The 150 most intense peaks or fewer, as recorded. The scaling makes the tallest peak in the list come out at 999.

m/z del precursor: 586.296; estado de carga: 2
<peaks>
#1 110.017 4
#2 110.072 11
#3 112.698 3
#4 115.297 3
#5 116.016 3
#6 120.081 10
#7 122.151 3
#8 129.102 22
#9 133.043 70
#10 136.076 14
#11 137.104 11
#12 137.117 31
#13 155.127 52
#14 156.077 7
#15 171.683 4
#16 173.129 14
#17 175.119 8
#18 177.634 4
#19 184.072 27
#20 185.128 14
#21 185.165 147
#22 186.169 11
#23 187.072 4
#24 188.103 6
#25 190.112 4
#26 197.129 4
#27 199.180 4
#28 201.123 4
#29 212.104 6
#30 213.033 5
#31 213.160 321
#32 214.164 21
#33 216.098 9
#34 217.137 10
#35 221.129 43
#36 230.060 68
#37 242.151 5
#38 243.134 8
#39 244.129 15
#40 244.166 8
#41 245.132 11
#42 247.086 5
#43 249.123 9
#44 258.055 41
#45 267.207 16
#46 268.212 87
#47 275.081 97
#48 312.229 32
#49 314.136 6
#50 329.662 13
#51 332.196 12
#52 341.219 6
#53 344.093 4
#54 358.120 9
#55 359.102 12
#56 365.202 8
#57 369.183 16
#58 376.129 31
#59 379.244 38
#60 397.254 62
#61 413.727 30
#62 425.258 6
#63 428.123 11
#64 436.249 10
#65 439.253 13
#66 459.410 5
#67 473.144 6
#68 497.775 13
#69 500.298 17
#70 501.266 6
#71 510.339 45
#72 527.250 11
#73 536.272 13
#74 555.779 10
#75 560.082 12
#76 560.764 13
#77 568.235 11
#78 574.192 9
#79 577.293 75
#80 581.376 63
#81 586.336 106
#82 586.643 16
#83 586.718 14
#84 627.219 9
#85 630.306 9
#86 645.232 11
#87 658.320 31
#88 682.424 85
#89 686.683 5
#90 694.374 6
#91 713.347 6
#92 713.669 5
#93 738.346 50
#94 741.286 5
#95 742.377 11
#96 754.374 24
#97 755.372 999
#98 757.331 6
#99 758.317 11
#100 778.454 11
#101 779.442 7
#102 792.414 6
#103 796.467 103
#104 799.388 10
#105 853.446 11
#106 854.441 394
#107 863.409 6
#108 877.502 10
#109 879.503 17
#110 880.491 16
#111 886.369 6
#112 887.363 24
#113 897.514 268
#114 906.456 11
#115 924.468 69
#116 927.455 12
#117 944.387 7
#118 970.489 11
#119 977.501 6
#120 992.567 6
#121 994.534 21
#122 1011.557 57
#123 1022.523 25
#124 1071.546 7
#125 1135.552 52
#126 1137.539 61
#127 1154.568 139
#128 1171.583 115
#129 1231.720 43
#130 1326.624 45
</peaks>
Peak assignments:
mz,ion
155.127,y1 +K[Label:13C(6)15N(2)]
268.212,y2 +L
397.254,y3 +E
510.339,y4 +I
581.376,y5 +A
682.424,y6 +T
796.467,y7 +N
897.514,y8 +T
1011.557,y9 +N
275.081,b2 +C[Carbamidomethyl]N
376.129,b3 +T
137.117,y1-H2O
379.244,y3-H2O
778.454,y7-H2O
779.442,y7-NH3
879.503,y8-H2O
880.491,y8-NH3
994.534,y9-NH3
258.055,b2-NH3
358.120,b3-H2O
359.102,b3-NH3
473.144,b4-NH3
574.192,b5-NH3
645.232,b6-NH3
757.331,b7-H2O
758.317,b7-NH3
886.369,b8-H2O
887.363,b8-NH3
133.043,a1
247.086,a2
577.293,prec-H2O(2+)
1171.583,prec
Rank 1: C[Carbamidomethyl]NTNTAIELK[Label:13C(6)15N(2)], 99%
Modified residues: carbamidomethylation on C1 and a heavy SILAC label on K10; Molecular formula: C41[13C]6H82N12[15N]2O18S; Calculated mass: 1170.5794 Da; Bond coverage: 9 of 9; Protein: Histone acetyltransferase type B catalytic subunit (HAT1, O14929); Protein's organism: Homo sapiens

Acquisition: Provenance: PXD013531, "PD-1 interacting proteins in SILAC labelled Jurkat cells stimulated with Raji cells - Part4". organism=Homo sapiens. Recorded for this sample: strain: Jurkat T cells with heavy-labelled Raji B cells; material: PD-1-OST affinity-purified complexes from cell lysate; extract: Strep-Tactin affinity purification. Proteins were cut into peptides with trypsin. MS/MS acquired on Orbitrap Fusion Lumos. Fragment peaks have been charge-reduced to 1+ wherever their charge could be determined.